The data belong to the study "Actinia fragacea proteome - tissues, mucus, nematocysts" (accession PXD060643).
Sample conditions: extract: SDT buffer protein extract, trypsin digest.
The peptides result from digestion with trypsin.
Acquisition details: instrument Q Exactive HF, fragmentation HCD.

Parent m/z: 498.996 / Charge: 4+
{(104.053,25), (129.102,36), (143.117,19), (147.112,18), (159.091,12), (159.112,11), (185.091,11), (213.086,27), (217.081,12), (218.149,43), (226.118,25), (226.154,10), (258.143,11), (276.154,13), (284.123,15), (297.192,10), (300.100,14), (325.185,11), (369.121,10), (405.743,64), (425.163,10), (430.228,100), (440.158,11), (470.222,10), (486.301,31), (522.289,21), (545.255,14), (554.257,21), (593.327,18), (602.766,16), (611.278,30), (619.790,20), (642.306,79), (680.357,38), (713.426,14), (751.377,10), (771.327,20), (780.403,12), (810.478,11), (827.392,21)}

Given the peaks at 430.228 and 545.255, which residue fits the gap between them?
Measured gap 115.027 versus residue mass 115.027: a match to aspartate (D).

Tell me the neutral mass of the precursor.
1991.955 Da, i.e. (m/z − 1.00728) × 4.

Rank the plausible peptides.
KPEDWDKPQNIPDPDAK, probability 99%

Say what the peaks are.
[(430.23, "y4+"), (642.31, "y6+"), (218.15, "y2+"), (129.10, "y1-H2O+"), (611.28, "b10-NH3++"), (213.09, "internal-PD"), (226.12, "internal-PQ"), (554.26, "b9-NH3++"), (771.33, "b6+"), (619.79, "b10++"), (147.11, "y1+"), (284.12, "internal-PDA"), (545.26, "y5+"), (159.09, "imm(W)"), (185.09, "internal-PD-CO"), (325.19, "internal-NIP"), (425.16, "internal-PDPD"), (226.15, "b2+"), (470.22, "b4+")]

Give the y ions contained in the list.
y1, y2, y4, y5 and y6.

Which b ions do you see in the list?
b2, b4, b6 and b10.

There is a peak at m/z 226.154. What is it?
At m/z 226.154: b2+, corresponding to the first 2 residues (KP), charge 1+.